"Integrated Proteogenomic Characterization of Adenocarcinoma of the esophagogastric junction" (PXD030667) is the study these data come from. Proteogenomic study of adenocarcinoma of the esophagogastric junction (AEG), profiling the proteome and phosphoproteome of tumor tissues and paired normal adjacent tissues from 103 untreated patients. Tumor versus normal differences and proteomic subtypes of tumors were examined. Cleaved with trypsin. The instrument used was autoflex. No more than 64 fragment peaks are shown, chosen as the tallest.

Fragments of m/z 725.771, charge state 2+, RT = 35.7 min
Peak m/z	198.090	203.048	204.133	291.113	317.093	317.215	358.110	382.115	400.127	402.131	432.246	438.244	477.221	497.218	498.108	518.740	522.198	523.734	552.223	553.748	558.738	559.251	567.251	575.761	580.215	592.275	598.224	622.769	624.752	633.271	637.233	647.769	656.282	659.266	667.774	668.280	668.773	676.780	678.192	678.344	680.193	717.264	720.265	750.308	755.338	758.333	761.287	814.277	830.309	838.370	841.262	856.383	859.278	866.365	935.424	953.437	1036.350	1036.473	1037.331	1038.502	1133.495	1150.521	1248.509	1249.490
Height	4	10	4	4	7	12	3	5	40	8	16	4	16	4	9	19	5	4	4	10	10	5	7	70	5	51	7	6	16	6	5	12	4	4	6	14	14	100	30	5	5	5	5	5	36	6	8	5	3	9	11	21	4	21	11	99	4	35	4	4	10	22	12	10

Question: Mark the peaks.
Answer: 204.133 y2 +GK, 317.215 y3 +L, 432.246 y4 +D, 592.275 y5 +C(+57.02), 755.338 y6 +Y, 856.383 y7 +T, 953.437 y8 +P, 477.221 y8++, 1248.509 y10 +NT(+79.97), 624.752 y10++, 203.048 b1 +(+42.01)-C(+57.02), 317.093 b2 +N, 498.108 b3 +T(+79.97), 859.278 b6 +PTY, 838.370 y7-H2O, 935.424 y8-H2O, 1036.473 y9-H3PO4, 518.740 y9-H3PO4++, 1150.521 y10-H3PO4, 575.761 y10-H3PO4++, 400.127 b3-H3PO4, 598.224 b5-H3PO4, 678.192 b5-H2O, 761.287 b6-H3PO4, 841.262 b6-H2O, 1036.350 b8-H3PO4, 676.780 p-H3PO4++, 717.264 p-NH3++, 522.198 int. PTYC(+57.02), 750.308 int. PTYC(+57.02)DL

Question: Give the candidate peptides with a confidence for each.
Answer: (+42.01)-C(+57.02)NT(+79.97)PTYC(+57.02)DLGK
Match probability: 99%

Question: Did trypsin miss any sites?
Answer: Zero.

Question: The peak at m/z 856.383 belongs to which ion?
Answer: The m/z 856.383 peak is y7, meaning the last 7 residues (TYCDLGK), charge 1+.

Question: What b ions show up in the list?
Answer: b1, b2, b3 and b6.

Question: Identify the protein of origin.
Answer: Non-selective voltage-gated ion channel VDAC3 (VDAC3, Q9Y277), residues 2 to 12.